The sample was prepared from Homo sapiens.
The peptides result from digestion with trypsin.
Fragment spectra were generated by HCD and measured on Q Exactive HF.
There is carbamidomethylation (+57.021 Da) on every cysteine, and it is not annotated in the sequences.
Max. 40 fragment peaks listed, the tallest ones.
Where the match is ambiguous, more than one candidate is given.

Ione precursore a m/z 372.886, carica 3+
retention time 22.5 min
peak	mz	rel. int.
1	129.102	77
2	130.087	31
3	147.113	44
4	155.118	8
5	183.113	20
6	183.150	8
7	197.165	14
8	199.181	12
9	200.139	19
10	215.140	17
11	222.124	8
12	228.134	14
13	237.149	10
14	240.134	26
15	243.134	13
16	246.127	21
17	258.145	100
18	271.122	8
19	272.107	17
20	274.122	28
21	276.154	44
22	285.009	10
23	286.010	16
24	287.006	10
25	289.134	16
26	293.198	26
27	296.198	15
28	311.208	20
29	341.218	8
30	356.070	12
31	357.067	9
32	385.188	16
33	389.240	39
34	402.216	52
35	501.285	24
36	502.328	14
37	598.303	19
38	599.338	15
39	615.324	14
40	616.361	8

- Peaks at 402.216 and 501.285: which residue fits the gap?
  A residue mass of 99.068, that of valine (V), matches the observed gap of 99.069.

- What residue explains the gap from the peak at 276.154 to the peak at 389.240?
  Subtraction gives 113.086, which matches the residue mass of leucine or isoleucine (L/I) (113.084).

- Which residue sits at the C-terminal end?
  It is lysine (K).

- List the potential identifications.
  - KCLVNLIEK	0.99

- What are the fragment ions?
  y1-H2O+ at 129.102 | y1-NH3+ at 130.087 | y1+ at 147.113 | internal NL-CO at 200.139 | internal IE-CO at 215.140 | internal NL at 228.134 | internal IE at 243.134 | internal CL-CO at 246.127 | y2-H2O+ at 258.145 | b2-H2O+ at 271.122 | b2-NH3+ at 272.107 | internal CL at 274.122 | y2+ at 276.154 | b2+ at 289.134 | internal NLI at 341.218 | b3-NH3+ at 385.188 | y3+ at 389.240 | b3+ at 402.216 | b4+ at 501.285 | y4+ at 502.328 | b5-NH3+ at 598.303 | y5-NH3+ at 599.338 | b5+ at 615.324 | y5+ at 616.361

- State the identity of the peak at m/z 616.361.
  The ion y5+ gives the peak at m/z 616.361; it corresponds to the last 5 residues (NLIEK), charge 1+.

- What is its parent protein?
  Complement factor B (CFB, P00751), residues 291 to 299.